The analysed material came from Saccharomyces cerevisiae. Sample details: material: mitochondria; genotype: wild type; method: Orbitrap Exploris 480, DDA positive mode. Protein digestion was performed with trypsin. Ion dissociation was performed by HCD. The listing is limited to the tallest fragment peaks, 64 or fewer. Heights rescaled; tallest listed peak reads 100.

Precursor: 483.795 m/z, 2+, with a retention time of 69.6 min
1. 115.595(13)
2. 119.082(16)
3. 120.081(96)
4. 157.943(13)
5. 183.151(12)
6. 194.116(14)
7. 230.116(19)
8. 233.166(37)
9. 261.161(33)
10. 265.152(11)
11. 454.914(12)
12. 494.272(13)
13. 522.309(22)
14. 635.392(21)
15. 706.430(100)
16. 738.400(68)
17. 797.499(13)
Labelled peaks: [(522.309, "y4+"), (635.392, "y5+ +L"), (706.430, "y6+ +A"), (261.161, "b2+ +FL"), (233.166, "a2+"), (120.081, "imm(F)")]
Top candidate: FLALFISR
ID confidence: 0.90
Mods: none; Molecular formula: C48H75N11O10; Calculated mass: 965.5698 Da; Explained intensity: 60%; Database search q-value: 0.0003; Protein match: Aspartate aminotransferase, mitochondrial (AAT1, Q01802); Species: Saccharomyces cerevisiae; Observed mass: 965.575 Da; Order not fixed by the main ion series: F1-L2, F5-R8